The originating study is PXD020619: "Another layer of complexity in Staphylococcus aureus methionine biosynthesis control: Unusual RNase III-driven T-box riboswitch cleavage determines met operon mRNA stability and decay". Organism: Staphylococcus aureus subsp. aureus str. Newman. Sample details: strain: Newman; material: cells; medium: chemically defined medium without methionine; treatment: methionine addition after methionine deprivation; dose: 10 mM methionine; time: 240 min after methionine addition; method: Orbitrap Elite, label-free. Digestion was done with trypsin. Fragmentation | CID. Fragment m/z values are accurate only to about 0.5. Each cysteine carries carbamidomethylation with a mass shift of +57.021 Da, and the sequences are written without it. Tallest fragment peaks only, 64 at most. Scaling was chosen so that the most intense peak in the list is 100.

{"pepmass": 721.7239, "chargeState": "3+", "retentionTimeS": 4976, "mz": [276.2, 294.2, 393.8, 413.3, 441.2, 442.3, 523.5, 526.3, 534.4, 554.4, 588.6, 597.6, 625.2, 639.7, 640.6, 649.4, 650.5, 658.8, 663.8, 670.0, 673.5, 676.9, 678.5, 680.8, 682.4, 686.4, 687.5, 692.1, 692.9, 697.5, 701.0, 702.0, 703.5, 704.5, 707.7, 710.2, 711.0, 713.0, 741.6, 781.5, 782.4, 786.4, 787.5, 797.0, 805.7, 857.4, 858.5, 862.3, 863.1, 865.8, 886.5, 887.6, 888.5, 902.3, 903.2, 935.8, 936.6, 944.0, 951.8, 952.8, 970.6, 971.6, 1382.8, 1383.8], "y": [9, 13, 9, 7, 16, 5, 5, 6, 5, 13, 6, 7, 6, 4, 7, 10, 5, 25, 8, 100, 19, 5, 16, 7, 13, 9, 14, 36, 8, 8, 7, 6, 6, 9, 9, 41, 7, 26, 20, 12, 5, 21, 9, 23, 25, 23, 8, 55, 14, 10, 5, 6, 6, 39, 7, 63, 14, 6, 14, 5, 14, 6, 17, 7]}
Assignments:
* 534.4 = y6
* 649.4 = y7
* 786.4 = y8
* 393.8 = y8^2+
* 857.4 = y9
* 970.6 = y10
* 1382.8 = y14
* 692.1 = y14^2+
* 741.6 = y15^2+
* 805.7 = y16^2+
* 862.3 = y17^2+
* 935.8 = y18^2+
* 670.0 = y19^3+
* 294.2 = b3
* 441.2 = b4
* 554.4 = b5
* 682.4 = b6
* 781.5 = b7
* 597.6 = b11^2+
* 902.3 = b17^2+
* 276.2 = b3-H2O
* 413.3 = a4
* 442.3 = b4 isotope
* 650.5 = y7 isotope
* 782.4 = b7 isotope
* 787.5 = y8 isotope
* 858.5 = y9 isotope
* 1383.8 = y14 isotope
First choice: GVHFIQVPTTILAHDSSVGGK
Confidence: confident
Precursor mass error: +0.7 ppm | Bonds covered: 12 of 20 | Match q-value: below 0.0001 | Protein match: 3-dehydroquinate synthase (aroB, A6QH16) | Organism: Staphylococcus aureus | Stretches of unproven order: G1-V2, P8-I11, V18-K21